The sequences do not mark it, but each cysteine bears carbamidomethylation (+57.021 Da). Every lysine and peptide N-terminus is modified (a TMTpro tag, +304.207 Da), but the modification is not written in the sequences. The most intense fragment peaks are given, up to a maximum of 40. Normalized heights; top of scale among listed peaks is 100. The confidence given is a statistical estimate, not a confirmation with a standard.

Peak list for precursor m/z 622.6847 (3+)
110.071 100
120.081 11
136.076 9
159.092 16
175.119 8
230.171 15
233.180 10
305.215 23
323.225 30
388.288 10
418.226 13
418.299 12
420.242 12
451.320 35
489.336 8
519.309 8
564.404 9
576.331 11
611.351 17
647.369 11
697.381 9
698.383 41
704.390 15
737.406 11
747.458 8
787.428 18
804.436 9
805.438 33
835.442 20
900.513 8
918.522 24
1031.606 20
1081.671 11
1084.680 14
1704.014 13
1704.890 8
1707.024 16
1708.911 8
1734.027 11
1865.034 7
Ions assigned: 451.320 y(1); 611.351 y(2); 698.383 y(3); 835.442 y(4); 418.226 y(4)++; 420.242 b(1); 519.309 b(2); 576.331 b(3); 647.369 b(4); 704.390 b(5); 805.438 b(6); 918.522 b(7); 1031.606 b(8); 787.428 b(6)-H2O; 900.513 b(7)-H2O; 110.071 Imm-H; 305.215 tag ion
Sequence: DVGAGTLLHSCK [0.99]
Chemical formula: C68[13C]14H138N18[15N]4O24S
Precursor error: -0.2 ppm
Explained intensity: 61%
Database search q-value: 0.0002
Observed mass: 1865.032 Da

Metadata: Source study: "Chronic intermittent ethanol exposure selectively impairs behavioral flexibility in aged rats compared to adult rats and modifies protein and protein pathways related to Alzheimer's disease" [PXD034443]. The sample analysed here came from Rattus norvegicus. Sample details: material: hippocampus; time: aged (70 weeks old at start); tmt mix: ethanol gavage and water gavage rats; fraction: 7. Proteolysis was carried out with trypsin. The instrument used was Q Exactive HF.